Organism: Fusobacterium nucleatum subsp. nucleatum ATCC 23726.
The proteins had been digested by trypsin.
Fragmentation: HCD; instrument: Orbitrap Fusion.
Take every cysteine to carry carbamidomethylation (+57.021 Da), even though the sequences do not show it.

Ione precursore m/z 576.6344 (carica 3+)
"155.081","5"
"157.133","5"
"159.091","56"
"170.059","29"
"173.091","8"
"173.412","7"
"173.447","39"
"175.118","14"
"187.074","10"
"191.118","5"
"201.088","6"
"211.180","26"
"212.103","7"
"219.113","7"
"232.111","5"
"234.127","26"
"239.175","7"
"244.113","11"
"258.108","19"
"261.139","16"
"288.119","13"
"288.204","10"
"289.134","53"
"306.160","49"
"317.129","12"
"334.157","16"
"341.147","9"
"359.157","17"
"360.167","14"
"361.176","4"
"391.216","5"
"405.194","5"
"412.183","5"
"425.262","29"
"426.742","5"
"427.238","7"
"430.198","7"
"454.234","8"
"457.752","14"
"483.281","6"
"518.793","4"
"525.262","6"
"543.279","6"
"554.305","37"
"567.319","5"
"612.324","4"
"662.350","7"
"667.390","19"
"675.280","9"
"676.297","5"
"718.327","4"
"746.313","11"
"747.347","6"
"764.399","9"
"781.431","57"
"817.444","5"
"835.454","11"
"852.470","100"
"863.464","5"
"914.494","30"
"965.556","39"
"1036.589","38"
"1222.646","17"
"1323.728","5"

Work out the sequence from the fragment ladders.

In neutral form, the 3+ precursor at m/z 576.6344 has a mass of 1726.881 Da.

The y ladder begins at 19.018 (water plus a proton) and is read from the C-terminus:
y1 175.118: +156.100 = R
y2 288.204: +113.086 = L/I
y3 425.262: +137.058 = H
y4 554.305: +129.043 = E
y5 667.390: +113.085 = L/I
y6 781.431: +114.041 = N
y7 852.470: +71.039 = A
y8 965.556: +113.086 = L/I
y9 1036.589: +71.033 = A
y11 1222.646: +186.057 = a gap (could be A + D, or E + G, in either order)
What remains between the final y ion and the whole peptide (MH+)? 505.24 = a gap that this step does not resolve

Reading from the N-terminal end, the b series starts at a proton (1.007):
b2 334.157: +333.150 = a gap (could be F + W, in either order)
b3 405.194: +71.037 = A

The complement of y 1222.646 lies 101.06 from b 405.194: T

Together the steps give <333.150>AT<186.057>ALANLEHLR, with each open stretch written as its mass. I and L are not distinguished.

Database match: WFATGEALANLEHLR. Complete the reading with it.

333.150 Da is WF, whose residues add up to 333.148.
186.057 Da is GE, whose residues add up to 186.064.
Total: 1726.879 Da calculated, 1726.881 Da from the precursor.

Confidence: near certain, 99%
Peak labels:
852.470	y7
781.431	y6
159.091	imm. W
306.160	a2
965.556	y8
1036.589	y9
554.305	y4
425.262	y3
258.108	internal-GEA
667.390	y5
1222.646	y11
359.157	internal-ATGE
334.157	b2
175.118	y1
288.119	internal-TGE
835.454	y7-NH3
187.074	internal-GE
288.204	y2
764.399	y6-NH3
173.091	internal-AT
219.113	internal-FA
662.350	y12 2+
201.088	internal-EA
483.281	y8 2+
426.742	y7 2+
391.216	y6 2+
155.081	internal-AT-H2O
191.118	internal-FA-CO
405.194	b3
518.793	y9 2+